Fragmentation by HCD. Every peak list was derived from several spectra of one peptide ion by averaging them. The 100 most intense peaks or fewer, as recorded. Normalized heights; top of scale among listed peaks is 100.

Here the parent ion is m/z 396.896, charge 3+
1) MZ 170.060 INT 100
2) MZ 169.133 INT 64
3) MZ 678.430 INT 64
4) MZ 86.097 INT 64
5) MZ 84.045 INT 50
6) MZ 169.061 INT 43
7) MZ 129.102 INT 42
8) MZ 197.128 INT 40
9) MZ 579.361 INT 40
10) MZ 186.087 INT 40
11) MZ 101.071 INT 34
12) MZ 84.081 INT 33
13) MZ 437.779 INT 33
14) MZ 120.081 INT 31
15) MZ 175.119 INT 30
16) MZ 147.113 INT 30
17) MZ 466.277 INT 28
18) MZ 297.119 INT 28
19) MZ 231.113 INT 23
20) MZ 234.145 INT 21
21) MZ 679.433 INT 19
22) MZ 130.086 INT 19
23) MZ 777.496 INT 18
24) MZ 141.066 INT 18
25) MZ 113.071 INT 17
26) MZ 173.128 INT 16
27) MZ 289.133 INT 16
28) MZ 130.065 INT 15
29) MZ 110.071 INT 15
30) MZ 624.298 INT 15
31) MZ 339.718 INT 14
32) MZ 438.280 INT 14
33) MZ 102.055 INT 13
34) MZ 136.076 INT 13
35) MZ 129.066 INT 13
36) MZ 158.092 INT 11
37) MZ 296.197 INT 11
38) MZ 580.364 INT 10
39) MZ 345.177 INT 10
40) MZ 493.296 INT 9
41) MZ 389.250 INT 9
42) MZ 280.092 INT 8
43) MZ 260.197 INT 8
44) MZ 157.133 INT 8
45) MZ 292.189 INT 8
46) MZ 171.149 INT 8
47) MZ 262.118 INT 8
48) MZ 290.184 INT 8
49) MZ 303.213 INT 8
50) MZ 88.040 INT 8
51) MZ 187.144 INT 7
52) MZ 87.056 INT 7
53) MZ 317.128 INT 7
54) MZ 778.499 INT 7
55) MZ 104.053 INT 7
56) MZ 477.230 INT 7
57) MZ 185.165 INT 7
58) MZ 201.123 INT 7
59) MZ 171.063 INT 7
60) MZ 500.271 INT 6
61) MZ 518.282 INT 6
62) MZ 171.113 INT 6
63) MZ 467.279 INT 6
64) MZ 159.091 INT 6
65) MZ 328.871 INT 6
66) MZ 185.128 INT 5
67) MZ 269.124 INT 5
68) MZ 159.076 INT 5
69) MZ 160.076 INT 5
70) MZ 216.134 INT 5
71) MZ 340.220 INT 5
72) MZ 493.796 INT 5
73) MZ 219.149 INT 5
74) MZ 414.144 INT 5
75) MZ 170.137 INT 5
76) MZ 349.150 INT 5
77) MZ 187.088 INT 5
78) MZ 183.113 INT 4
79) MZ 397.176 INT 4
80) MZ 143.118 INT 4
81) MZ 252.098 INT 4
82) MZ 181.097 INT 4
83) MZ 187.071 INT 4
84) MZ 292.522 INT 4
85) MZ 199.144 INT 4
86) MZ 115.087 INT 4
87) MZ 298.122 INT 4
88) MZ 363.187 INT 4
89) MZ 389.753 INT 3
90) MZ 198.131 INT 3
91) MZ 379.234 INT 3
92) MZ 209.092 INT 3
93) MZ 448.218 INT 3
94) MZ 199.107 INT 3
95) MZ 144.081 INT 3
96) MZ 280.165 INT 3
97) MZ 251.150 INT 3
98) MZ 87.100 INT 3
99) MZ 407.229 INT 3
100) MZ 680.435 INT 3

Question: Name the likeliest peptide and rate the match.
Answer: EGQPVVLYKR (confidence 99%)

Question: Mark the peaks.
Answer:
84.045 → E-H2O immonium
84.081 → K-NH3 immonium
86.097 → L/I immonium
87.100 → L/I immonium 13C
101.071 → Q immonium
102.055 → a1
136.076 → Y immonium
158.092 → y1-NH3
159.076 → a2
169.061 → b2-H2O
175.119 → y1
187.071 → b2
290.184 → y4²⁺
292.189 → y7³⁺
292.522 → y7³⁺ 13C
296.197 → internal PVV
297.119 → b3-H2O
298.122 → b3-H2O 13C
303.213 → y2
339.718 → y5²⁺
340.220 → y5²⁺ 13C
389.250 → y6²⁺
389.753 → y6²⁺ 13C
437.779 → y7²⁺
438.280 → y7²⁺ 13C
466.277 → y3
467.279 → y3 13C
493.296 → y8-NH3²⁺
493.796 → y8-NH3²⁺ 13C
579.361 → y4
580.364 → y4 13C
678.430 → y5
679.433 → y5 13C
680.435 → y5 13C2
777.496 → y6
778.499 → y6 13C